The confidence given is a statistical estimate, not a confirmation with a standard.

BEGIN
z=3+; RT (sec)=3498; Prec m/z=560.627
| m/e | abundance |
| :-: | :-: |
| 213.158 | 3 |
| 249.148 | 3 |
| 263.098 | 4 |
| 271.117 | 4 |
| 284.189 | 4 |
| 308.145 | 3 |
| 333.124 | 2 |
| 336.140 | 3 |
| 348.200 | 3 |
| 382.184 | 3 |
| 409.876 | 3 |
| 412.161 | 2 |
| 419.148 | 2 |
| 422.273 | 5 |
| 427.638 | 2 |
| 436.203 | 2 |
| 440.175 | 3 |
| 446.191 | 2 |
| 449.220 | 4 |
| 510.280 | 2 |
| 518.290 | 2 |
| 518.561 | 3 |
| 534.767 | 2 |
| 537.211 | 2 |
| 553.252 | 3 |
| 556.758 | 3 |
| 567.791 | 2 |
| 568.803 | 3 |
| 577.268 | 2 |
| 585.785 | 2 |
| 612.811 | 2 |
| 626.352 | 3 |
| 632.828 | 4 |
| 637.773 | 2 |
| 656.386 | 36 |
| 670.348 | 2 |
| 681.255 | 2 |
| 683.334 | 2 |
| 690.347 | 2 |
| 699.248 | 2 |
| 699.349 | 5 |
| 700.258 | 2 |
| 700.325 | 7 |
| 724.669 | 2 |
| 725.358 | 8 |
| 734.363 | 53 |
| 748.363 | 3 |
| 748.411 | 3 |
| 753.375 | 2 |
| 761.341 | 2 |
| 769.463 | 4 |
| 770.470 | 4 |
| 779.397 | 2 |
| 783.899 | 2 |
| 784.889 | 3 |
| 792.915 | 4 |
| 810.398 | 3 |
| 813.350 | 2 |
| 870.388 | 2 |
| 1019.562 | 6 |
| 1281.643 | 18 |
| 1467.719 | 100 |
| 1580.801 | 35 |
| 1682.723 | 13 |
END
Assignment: VLADFDSYLPHFKK - 0.99
Matched intensity: 67%
Precursor neutral mass: 1678.859 Da
Order not shown by the fragments: S7-Y8, P10-H11, F12-K14
Interpreted peaks:
422.273,y3
656.386,y5
769.463,y6
1019.562,y8
510.280,y8(2+)
567.791,y9(2+)
1281.643,y10
1467.719,y12
734.363,y12(2+)
1580.801,y13
213.158,b2
284.189,b3
632.828,y10-17(2+)
725.358,y12-18(2+)
348.200,int. LPH
382.184,int. PHF

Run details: Digestion: trypsin.